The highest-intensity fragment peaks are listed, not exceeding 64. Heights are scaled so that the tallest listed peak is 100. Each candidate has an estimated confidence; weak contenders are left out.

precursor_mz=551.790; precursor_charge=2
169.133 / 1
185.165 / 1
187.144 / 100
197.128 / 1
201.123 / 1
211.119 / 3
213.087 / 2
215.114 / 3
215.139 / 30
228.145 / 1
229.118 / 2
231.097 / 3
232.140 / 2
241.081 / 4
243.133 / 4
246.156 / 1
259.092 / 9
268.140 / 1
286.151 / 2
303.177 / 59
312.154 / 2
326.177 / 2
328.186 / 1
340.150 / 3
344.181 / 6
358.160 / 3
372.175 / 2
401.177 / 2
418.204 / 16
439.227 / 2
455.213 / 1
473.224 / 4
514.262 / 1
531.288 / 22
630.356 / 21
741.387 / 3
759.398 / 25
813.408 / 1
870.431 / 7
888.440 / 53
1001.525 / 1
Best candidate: TLEEVLDARG (very strong)
Elemental formula: C46H79N13O18
Theoretical neutral mass: 1101.5666 Da
Matched intensity: 96%
Precursor neutral mass: 1101.565 Da
Order taken from the database: R9-G10
Labelled peaks: 187.144 is a2+, 197.128 is b2-H2O+, 201.123 is internal EV-CO, 215.114 is y2-NH3+, 215.139 is b2+, 228.145 is internal AR, 229.118 is internal EV, 231.097 is internal EE-CO, 232.140 is y2+, 241.081 is internal EE-H2O, 243.133 is internal LE, 259.092 is internal EE, 286.151 is y3-NH3+, 303.177 is y3+, 328.186 is internal VLD, 340.150 is internal EEV-H2O, 344.181 is b3+, 358.160 is internal EEV, 372.175 is internal LEE, 401.177 is y4-NH3+, 418.204 is y4+, 455.213 is b4-H2O+, 473.224 is b4+, 514.262 is y5-NH3+, 531.288 is y5+, 630.356 is y6+, 741.387 is y7-H2O+, 759.398 is y7+, 870.431 is y8-H2O+, 888.440 is y8+, 1001.525 is y9+

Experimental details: The study's record names Alteromonas macleodii and Ruegeria pomeroyi DSS-3. The sample: strain: DSS-3; material: cells; medium: acetate. Protease: trypsin. Spectra from Orbitrap Fusion.